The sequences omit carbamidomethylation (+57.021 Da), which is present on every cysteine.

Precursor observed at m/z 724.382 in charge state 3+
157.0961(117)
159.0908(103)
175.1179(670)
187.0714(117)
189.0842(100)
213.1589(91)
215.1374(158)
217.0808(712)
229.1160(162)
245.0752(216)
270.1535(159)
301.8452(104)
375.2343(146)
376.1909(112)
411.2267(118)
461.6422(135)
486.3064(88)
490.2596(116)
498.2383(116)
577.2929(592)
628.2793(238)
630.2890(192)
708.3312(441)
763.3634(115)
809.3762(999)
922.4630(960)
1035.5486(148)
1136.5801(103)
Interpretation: TDVGTFLLTSTILTMSDTVR
Reliability: almost certain
Not ruled out: n/a
Matched intensity: 70% | Backbone bonds with an ion: 9 of 19 | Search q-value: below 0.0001 | Organism: Phaeodactylum tricornutum | Order not fixed by the main ion series: T1-D2, V3-T11, T18-V19
Ions assigned: y7+ (809.3762); y8+ (922.4630); b2+ (217.0808); y1+ (175.1179); y5+ (577.2929); y6+ (708.3312); internal LT (215.1374); y3+ (375.2343); internal VG (157.0961); y4+ (490.2596); b11+ (1136.5801); a2+ (189.0842)

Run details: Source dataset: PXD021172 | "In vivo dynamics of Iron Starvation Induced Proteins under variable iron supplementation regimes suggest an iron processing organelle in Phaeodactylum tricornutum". This sample is of Phaeodactylum tricornutum origin. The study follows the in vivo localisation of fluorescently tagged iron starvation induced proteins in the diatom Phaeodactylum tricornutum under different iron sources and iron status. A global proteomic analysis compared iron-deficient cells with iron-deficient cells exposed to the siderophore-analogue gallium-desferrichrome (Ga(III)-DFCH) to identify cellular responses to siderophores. Experimental condition: material: cells. Cleavage enzyme: trypsin. The spectra were recorded on Q Exactive Plus.